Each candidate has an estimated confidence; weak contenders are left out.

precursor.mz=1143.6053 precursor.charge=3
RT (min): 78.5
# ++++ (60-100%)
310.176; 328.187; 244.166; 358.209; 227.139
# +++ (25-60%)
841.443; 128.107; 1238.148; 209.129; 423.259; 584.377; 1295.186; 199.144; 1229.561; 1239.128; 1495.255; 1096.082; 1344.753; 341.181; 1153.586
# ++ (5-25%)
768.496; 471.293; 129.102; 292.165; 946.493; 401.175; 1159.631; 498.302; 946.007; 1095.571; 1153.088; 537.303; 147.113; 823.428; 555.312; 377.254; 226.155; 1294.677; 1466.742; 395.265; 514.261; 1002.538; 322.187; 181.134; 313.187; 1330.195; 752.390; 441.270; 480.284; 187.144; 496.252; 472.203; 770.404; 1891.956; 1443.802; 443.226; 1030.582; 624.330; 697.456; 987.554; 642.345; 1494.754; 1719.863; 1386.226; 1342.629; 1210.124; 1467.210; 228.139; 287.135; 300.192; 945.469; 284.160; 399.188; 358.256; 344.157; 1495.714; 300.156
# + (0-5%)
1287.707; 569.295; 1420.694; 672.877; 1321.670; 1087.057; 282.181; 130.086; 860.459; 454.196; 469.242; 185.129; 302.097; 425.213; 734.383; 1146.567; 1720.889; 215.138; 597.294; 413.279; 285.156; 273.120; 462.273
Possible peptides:
  (+42.01)-LATLGGSQALGLDGEIGNFEVGKEFDAILINPK | 90%
Calculated monoisotopic mass: 3427.7875 Da; Error: +1.9 ppm; Cleavages seen: 24 of 32; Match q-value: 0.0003; From protein: Guanine deaminase (GDA, Q9Y2T3); Residues: 371-403; Observed mass: 3427.794 Da; Order taken from the database: L1-A2, G11-L12, G14-E15, G17-N18, F19-E20, G22-K23, F25-D26
Ions assigned: a1 128.107; y1-H2O 129.102; y1-NH3 130.086; y1 147.113; AL internal 185.129; TL-CO internal 187.144; a2 199.144; b2-H2O 209.129; TL internal 215.138; y2-H2O 226.155; b2 227.139; y2 244.166; GSQ internal 273.120; IGN internal 285.156; SQA internal 287.135; GEI internal 300.156; a3 300.192; DGE internal 302.097; b3-H2O 310.176; QAL internal 313.187; b3 328.187; y3-NH3 341.181; GSQA internal 344.157; y3 358.209; b4-H2O 423.259; b4 441.270; y4 471.293; b5-H2O 480.284; b6-H2O 537.303; b6 555.312; y5 584.377; b7-H2O 624.330; b7 642.345; y12^2 672.877; y6 697.456; b8-H2O 752.390; y7 768.496; b8 770.404; b9-H2O 823.428; b9 841.443; y15^2 860.459; y17^2 946.007; y18^2 1002.538; y9 1030.582; y20-NH3^2 1087.057; y20^2 1095.571; y20^2 isotope 1096.082; y21^2 1153.088; y21^2 isotope 1153.586; y10 1159.631; y23^2 1238.148; y24^2 1294.677; y24^2 isotope 1295.186; y25-NH3^2 1321.670; y25^2 1330.195; y12 1344.753; y13 1443.802; y29^2 1494.754; y29^2 isotope 1495.255

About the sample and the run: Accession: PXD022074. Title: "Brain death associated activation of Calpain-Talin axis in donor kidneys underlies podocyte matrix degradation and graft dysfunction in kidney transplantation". In terms of species, the sample is from Homo sapiens. Biopsies homogenised in RIPA with inhibitors; pools of five per outcome separated by SDS-PAGE, lanes cut into horizontal slices, in-gel reduction, alkylation and trypsin digestion; nano-UHPLC-MS/MS on Q Exactive HF, label-free. Experimental condition: run type: fraction series; material: kidney cortex biopsy, pooled; fraction: gel slice 14. Proteolytic enzyme: trypsin. The instrument used was Q Exactive HF.